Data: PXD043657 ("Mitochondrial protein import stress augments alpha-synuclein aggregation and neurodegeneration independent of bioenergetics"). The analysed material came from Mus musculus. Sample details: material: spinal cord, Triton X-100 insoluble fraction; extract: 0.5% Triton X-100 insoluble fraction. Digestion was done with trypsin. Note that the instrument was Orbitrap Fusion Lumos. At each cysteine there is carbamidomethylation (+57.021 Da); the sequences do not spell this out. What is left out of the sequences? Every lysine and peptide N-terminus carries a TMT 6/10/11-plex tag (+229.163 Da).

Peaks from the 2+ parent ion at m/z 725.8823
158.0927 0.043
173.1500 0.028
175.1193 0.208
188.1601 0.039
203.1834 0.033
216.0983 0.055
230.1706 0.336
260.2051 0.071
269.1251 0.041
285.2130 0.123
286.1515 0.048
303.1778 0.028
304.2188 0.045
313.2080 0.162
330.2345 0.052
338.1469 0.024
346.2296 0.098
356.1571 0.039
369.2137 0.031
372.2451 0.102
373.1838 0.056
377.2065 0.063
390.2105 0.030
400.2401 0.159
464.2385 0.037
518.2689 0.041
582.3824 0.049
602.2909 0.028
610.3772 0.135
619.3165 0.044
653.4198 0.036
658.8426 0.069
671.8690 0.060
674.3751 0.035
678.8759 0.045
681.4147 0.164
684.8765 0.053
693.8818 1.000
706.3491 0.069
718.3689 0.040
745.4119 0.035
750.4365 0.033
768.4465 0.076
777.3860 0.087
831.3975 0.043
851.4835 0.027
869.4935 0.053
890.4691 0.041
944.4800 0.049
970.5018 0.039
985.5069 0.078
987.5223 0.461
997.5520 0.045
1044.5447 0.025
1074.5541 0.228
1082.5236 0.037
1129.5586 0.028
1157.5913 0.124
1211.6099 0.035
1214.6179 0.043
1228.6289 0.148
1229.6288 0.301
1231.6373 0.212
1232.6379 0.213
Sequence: M(ox)SPLASTQSQR - near certain
PTMs: oxidation on M1
Calculated monoisotopic mass: 1449.7449 Da
Error: +3.6 ppm
Explained intensity: 58%
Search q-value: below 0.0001
Source protein: Endonuclease domain-containing 1 protein (Endod1, Q8C522)
Organism: Mus musculus
Measured neutral mass: 1449.750 Da
Residues the ladder does not order: none
Peak labels:
693.8818	p-CH4SO++
987.5223	y9
230.1706	whole tag
1074.5541	y10
175.1193	y1
681.4147	b5-CH4SO
400.2401	b2-CH4SO
610.3772	b4-CH4SO
777.3860	y7
768.4465	b6-CH4SO
706.3491	y6
377.2065	b1
373.1838	y3-NH3
869.4935	b7-CH4SO
286.1515	y2-NH3
997.5520	b8-CH4SO
619.3165	y5
158.0927	y1-NH3
518.2689	y4
890.4691	y8
970.5018	y9-NH3
464.2385	b2
745.4119	b5
674.3751	b4
369.2137	int. SPLA
390.2105	y3
303.1778	y2
602.2909	y5-NH3